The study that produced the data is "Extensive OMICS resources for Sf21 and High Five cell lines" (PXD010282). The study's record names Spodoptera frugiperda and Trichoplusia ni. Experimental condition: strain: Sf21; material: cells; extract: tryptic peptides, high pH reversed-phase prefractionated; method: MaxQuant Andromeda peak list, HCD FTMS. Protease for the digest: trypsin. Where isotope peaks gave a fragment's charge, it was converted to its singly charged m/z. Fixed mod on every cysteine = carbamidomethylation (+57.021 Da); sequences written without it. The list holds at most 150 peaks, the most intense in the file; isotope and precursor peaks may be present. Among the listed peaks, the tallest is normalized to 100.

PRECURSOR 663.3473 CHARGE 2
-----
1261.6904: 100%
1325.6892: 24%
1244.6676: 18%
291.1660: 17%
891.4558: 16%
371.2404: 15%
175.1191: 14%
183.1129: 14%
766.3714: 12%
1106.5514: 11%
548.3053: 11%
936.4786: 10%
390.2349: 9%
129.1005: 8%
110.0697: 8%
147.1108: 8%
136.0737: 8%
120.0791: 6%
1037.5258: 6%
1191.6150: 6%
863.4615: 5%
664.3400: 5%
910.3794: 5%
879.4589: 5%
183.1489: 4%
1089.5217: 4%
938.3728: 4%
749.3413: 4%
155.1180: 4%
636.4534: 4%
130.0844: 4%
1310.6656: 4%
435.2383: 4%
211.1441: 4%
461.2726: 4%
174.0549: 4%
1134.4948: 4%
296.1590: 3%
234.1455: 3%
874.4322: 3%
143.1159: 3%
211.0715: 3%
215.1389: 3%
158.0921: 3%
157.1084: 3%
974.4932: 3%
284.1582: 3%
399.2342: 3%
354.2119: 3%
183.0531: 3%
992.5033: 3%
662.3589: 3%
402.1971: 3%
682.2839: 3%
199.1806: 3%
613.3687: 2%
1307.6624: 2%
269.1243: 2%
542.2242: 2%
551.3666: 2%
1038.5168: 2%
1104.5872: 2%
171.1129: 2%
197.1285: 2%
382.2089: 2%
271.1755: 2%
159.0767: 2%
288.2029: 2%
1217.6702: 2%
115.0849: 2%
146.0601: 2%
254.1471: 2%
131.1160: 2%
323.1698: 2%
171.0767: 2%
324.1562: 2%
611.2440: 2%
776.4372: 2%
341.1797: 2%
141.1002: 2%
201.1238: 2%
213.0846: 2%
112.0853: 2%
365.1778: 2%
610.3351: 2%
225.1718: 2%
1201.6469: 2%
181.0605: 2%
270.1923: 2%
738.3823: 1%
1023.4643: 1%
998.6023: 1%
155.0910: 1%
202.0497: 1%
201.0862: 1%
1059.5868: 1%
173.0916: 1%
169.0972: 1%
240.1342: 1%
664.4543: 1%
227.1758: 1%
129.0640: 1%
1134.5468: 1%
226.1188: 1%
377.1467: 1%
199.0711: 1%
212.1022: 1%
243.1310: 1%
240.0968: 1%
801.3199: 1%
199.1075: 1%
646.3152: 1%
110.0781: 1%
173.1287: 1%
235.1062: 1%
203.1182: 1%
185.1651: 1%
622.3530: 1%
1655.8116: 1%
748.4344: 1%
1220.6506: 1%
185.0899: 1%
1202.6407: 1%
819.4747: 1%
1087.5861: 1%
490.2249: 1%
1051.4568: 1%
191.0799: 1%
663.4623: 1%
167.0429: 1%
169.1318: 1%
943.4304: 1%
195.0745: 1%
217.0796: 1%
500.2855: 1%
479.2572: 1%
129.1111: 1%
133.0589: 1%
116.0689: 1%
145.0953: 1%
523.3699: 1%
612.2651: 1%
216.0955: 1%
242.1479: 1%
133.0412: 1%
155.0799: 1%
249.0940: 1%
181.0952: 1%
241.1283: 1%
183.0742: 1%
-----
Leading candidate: RLETLYDM[Oxidation]LR
Chance of being right: 0.99
Alternative assignments: nothing close
PTMs: oxidation on M8; Precursor mass error: -0.7 ppm; Intensity explained: 21%; Bond coverage: 8 of 9; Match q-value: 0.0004; Neutral mass: 1324.680 Da
Peak annotations:
* 175.1191 = y1
* 288.2029 = y2
* 435.2383 = y3
* 270.1923 = b2
* 399.2342 = b3
* 500.2855 = b4
* 613.3687 = b5
* 776.4372 = b6
* 891.4558 = b7
* 157.1084 = y1-H2O
* 158.0921 = y1-NH3
* 271.1755 = y2-NH3
* 992.5033 = y8-CH4SO
* 382.2089 = b3-NH3
* 874.4322 = b7-NH3
* 974.4932 = b8-CH4SO
* 1134.5468 = b9-NH3
* 129.1111 = a1
* 371.2404 = a3
* 748.4344 = a6
* 863.4615 = a7
* 1325.6892 = prec
* 112.0853 = R-NH3 immonium
* 136.0737 = Y immonium